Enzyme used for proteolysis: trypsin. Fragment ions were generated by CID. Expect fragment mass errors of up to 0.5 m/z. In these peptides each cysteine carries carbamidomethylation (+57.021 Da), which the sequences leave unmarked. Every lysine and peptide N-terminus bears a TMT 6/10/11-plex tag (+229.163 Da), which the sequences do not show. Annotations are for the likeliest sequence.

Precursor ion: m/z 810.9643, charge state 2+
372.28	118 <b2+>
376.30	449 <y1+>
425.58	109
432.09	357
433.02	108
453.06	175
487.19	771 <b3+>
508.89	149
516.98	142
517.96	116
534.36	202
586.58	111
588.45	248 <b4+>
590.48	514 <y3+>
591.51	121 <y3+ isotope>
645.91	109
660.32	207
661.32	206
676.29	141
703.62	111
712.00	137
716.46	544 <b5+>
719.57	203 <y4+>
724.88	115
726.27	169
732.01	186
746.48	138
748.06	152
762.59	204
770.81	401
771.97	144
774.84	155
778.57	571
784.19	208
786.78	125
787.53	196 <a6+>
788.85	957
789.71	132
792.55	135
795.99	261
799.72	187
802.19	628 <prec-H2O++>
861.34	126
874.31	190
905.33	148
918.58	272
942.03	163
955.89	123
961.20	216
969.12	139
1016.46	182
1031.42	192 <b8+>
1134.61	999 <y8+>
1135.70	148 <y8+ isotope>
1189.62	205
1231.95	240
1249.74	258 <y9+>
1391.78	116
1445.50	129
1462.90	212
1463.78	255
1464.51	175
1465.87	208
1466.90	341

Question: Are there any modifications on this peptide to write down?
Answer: No modifications to list.

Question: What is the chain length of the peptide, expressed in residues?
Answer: The peptide has 11 residues.

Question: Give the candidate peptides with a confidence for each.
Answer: AADTQVSETLK, probability 0.99

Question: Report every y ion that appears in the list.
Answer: y1, y3, y4, y8 and y9.

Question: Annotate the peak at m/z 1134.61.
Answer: Ion: y8+. m/z: 1134.61. Corresponds to the last 8 residues (TQVSETLK), charge 1+.